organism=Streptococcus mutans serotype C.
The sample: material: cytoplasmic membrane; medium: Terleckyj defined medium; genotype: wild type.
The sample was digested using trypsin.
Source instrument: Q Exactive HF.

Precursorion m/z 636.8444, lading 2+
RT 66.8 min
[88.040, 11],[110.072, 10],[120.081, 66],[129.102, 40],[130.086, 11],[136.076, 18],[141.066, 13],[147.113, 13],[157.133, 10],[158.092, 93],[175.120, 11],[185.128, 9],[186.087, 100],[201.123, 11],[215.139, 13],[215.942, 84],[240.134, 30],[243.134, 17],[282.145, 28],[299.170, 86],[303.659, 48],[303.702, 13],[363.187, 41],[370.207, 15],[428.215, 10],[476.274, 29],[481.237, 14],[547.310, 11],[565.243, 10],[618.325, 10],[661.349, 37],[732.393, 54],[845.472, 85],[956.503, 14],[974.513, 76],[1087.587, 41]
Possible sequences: {"NALELANALSEK": "confident"}
PTMs: none; Calculated mass: 1271.6721 Da; Matched intensity: 71%; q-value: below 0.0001; Measured neutral mass: 1271.674 Da; Order not shown by the fragments: N1-A2, S10-E11
Peak annotations:
129.102 y1-H2O
130.086 y1-NH3
147.113 y1
157.133 int. AL-CO
158.092 a2
185.128 int. AL
186.087 b2
201.123 int. LS
215.139 int. LE-CO
243.134 int. LE
282.145 b3-NH3
299.170 b3
363.187 y3
370.207 int. LANA
428.215 b4
476.274 y4
547.310 y5
661.349 y6
732.393 y7
845.472 y8
956.503 y9-H2O
974.513 y9
1087.587 y10